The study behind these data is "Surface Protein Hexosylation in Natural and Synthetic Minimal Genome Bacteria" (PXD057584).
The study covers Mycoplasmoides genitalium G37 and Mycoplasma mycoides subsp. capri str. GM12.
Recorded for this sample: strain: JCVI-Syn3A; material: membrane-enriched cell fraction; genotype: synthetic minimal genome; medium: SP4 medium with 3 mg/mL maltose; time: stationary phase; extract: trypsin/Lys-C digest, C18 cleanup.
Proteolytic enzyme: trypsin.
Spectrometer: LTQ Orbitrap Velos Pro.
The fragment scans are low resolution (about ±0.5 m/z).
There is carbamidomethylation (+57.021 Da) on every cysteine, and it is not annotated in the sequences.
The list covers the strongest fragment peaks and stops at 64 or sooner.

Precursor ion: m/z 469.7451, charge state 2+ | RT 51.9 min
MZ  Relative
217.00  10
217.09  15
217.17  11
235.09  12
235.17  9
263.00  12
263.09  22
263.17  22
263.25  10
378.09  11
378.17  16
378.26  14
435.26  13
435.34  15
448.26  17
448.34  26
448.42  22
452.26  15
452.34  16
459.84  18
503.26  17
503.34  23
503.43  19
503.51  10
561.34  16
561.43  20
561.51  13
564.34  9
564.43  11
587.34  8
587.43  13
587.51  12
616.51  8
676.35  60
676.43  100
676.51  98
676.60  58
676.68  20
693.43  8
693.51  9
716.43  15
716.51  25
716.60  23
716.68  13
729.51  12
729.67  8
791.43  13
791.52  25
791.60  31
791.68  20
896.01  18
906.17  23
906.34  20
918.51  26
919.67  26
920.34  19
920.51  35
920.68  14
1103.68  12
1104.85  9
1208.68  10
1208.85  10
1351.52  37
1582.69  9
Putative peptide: FDDITSIK - 0.90
Modifications: none
Elemental formula: C42H67N9O15
Calculated mass: 937.4757 Da
Error: -0.0 ppm
Explained intensity: 18%
Cleavages seen: 4 of 7
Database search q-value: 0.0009
Observed mass: 937.476 Da
Order not shown by the fragments: T5-K8
Marked peaks:
a2: 235.09
b2: 263.09
b3: 378.17
y4: 448.34
y5: 561.43
y6: 676.43
y7: 791.60